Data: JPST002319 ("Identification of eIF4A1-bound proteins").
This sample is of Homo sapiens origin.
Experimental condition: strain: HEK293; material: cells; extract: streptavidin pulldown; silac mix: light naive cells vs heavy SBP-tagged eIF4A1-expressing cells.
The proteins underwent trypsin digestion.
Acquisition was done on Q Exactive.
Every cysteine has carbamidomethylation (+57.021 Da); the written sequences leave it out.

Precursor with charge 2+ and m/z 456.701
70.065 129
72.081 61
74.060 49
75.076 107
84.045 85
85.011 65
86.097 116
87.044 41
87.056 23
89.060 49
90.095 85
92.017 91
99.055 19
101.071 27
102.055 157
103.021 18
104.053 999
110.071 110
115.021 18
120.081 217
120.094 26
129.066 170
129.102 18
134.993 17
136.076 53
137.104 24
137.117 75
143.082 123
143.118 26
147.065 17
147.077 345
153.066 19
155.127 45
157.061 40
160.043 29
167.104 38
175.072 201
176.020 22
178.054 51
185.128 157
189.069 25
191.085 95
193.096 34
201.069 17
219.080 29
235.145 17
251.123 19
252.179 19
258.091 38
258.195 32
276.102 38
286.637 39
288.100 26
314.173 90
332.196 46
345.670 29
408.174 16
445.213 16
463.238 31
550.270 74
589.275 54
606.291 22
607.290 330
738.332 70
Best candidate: SSMGSMFR(+10.01) (99%)
Theoretical neutral mass: 911.3869 Da; Explained intensity: 55%; Bonds covered: 6 of 7; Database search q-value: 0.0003; Taxon: Homo sapiens; Measured neutral mass: 911.387 Da; Residues the ladder does not order: none
Assigned peaks: 104.053 -> Imm-M; 120.081 -> Imm-F; 147.077 -> a2; 157.061 -> b2-H2O; 175.072 -> b2; 185.128 -> y1; 189.069 -> internal-MG; 191.085 -> internal-SM-CO; 201.069 -> internal-SM-H2O; 219.080 -> internal-SM; 258.091 -> internal-SMG-H2O; 276.102 -> internal-SMG; 288.100 -> b3-H2O; 332.196 -> y2; 463.238 -> y3; 550.270 -> y4; 589.275 -> y5-H2O; 607.290 -> y5; 738.332 -> y6